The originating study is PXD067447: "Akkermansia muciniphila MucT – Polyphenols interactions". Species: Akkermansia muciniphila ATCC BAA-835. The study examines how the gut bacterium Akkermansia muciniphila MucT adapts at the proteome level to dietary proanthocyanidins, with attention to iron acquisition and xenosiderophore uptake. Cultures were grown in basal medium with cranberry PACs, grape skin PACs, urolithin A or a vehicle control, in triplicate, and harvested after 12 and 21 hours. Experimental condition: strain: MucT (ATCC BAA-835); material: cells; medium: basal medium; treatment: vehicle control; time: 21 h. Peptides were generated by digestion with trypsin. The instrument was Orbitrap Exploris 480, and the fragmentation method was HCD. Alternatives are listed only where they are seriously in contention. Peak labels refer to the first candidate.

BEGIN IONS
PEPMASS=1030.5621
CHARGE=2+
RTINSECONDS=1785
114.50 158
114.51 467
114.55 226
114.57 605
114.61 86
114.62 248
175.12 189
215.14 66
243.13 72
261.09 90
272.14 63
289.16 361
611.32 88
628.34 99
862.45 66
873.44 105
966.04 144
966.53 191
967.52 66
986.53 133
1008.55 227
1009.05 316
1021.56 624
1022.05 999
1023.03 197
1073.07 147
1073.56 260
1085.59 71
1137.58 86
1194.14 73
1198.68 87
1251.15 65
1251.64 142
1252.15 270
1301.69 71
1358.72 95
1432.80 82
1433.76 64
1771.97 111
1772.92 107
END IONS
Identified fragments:
175.12	y1
289.16	y2
628.34	y5
873.44	y8
986.53	y9
1085.59	y10
1198.68	y11
966.04	y17 2+
243.13	b2
862.45	b7
1432.80	b13
1771.97	b16
272.14	y2-NH3
611.32	y5-NH3
215.14	a2
1021.56	precursor-H2O 2+
1022.05	precursor-NH3 2+
966.53	y17 2+ isotope
First choice: EIVSYNRLVLSGTPIENR, probability 99%
Mods: none
Elemental formula: C90H150N26O29
Error: +1.7 ppm
Intensity explained: 47%
Cleavages seen: 9 of 17
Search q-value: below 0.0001
Neutral mass: 2059.110 Da